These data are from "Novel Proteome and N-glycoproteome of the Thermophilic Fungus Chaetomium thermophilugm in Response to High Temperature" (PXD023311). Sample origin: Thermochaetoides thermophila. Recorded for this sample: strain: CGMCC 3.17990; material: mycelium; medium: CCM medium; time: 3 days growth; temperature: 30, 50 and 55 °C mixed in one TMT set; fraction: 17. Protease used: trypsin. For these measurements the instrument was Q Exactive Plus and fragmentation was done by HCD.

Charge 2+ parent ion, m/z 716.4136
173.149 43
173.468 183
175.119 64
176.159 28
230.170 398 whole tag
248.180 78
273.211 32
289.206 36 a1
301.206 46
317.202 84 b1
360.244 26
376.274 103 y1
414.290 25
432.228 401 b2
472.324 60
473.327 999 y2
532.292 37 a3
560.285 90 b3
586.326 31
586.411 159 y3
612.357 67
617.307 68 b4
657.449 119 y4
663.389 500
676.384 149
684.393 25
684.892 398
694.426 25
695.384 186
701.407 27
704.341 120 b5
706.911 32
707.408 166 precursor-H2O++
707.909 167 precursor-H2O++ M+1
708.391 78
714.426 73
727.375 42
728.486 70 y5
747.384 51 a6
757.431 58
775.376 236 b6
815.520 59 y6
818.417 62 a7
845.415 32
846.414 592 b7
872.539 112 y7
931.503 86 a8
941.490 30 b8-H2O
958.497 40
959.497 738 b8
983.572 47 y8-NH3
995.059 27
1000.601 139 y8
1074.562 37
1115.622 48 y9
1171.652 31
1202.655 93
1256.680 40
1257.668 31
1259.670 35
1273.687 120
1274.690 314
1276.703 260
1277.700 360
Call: (tmt)-SDQGSAALPK(tmt) (0.99)
PTMs: a TMT 6/10/11-plex tag on the N-terminus and a TMT 6/10/11-plex tag on K10 | Molecular formula: C56[13C]8H108N14[15N]2O20 | Calculated monoisotopic mass: 1430.8135 Da | Precursor error: -0.6 ppm | Bonds covered: 9 of 9 | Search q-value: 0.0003 | Measured neutral mass: 1430.813 Da